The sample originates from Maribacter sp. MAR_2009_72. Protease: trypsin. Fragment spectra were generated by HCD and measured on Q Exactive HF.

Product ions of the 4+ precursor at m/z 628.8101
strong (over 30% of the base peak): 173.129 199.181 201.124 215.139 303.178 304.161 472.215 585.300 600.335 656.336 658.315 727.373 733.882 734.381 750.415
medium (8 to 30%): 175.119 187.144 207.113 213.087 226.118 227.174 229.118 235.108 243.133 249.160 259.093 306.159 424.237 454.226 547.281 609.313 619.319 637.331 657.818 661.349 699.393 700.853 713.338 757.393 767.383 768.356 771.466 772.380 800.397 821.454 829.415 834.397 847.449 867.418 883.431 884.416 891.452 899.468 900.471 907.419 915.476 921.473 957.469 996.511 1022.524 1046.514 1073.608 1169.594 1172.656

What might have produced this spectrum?
RADELAAETIQHMMSEVPQLDK
Conf.: 99%
Competing matches: none in contention

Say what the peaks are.
y5 600.335, y6 699.393, y8 915.476, y9 1046.514, y11 2+ 657.818, b4 472.215, b5 585.300, b6 656.336, b7 727.373, b9 957.469, b16 2+ 907.419, b19 3+ 713.338, y15-H2O 2+ 884.416, internal EVPQ 454.226
Another precursor seems to contribute: DLGHTIIPPVPSLFTFNIKDER, 4+, precursor 628.09. Ions: y1 175.119, b2 229.118, y2 304.161, y4 547.281, b6 637.331, b7 750.415, y7 921.473, y8 1022.524, y9 1169.594